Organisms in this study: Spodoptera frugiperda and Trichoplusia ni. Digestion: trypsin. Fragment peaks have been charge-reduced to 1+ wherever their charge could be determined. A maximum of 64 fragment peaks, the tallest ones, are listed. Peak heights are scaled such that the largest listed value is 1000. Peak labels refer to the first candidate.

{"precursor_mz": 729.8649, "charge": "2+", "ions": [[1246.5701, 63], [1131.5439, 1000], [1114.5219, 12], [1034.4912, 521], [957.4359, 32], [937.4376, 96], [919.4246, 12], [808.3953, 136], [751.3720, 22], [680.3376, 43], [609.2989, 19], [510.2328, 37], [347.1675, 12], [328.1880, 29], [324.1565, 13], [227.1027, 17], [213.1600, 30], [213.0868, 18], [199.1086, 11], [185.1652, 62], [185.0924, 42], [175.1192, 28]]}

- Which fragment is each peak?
  y1 175.1192; y3 347.1675; y4 510.2328; y5 609.2989; y6 680.3376; y7 751.3720; y8 808.3953; y9 937.4376; y10 1034.4912; y11 1131.5439; y12 1246.5701; b2 213.1600; b3 328.1880; y9-H2O 919.4246; y11-NH3 1114.5219; a2 185.1652; int DP-CO 185.0924; int PE-CO 199.1086; int DP 213.0868; int PE 227.1027; int PPE 324.1565

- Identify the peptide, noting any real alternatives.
  1. VLDPPEGAAVYGDR, probability 0.99